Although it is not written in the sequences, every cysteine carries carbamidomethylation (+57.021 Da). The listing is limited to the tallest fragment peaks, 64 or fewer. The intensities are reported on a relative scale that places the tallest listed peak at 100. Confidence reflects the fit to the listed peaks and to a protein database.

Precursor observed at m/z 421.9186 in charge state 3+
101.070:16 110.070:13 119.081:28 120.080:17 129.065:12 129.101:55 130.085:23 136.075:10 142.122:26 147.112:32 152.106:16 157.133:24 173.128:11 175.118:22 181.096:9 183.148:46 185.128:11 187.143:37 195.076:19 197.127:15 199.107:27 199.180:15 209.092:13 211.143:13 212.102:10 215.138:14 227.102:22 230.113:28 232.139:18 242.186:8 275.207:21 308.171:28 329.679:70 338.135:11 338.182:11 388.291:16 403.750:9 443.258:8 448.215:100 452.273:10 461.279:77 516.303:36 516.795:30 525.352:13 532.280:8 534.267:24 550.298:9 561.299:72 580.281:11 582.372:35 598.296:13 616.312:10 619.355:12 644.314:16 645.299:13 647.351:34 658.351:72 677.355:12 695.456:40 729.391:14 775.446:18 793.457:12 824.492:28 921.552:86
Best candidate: LTQPELGHLKK
Confidence: 99%
PTMs: none
Chemical formula: C57H98N16O16
Matched intensity: 44%
Protein: Large ribosomal subunit protein uL3c (KIW84_050024, A0A9D4WIS6)
Protein's organism: Pisum sativum
Measured neutral mass: 1262.734 Da
Explained peaks:
101.070 16 immonium Q
110.070 13 immonium H
119.081 28 ?
120.080 17 ?
129.065 12 ?
129.101 55 y1-H2O
130.085 23 y1-NH3
136.075 10 ?
142.122 26 ?
147.112 32 y1
152.106 16 ?
157.133 24 ?
173.128 11 ?
175.118 22 ?
181.096 9 ?
183.148 46 ?
185.128 11 ?
187.143 37 a2
195.076 19 ?
197.127 15 b2-H2O
199.107 27 ?
199.180 15 ?
209.092 13 ?
211.143 13 ?
212.102 10 ?
215.138 14 b2
227.102 22 ?
230.113 28 ?
232.139 18 ?
242.186 8 ?
275.207 21 y2
308.171 28 int LGH
329.679 70 ?
338.135 11 ?
338.182 11 ?
388.291 16 y3
403.750 9 y7-H2O++
443.258 8 ?
448.215 100 ?
452.273 10 y8-H2O++
461.279 77 y8++
516.303 36 y9-H2O++
516.795 30 y9-NH3++
525.352 13 y4
532.280 8 ?
534.267 24 int PELGH
550.298 9 ?
561.299 72 ?
580.281 11 ?
582.372 35 y5
598.296 13 ?
616.312 10 ?
619.355 12 ?
644.314 16 ?
645.299 13 ?
647.351 34 int PELGHL
658.351 72 ?
677.355 12 ?
695.456 40 y6
729.391 14 ?
775.446 18 ?
793.457 12 ?
824.492 28 y7
921.552 86 y8

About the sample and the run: The analysed material came from Lathyrus oleraceus. Conditions of this sample: material: chloroplast membrane fraction; extract: sucrose gradient membrane fraction, in-gel tryptic digest. enzyme=trypsin. Which instrument? Orbitrap Eclipse.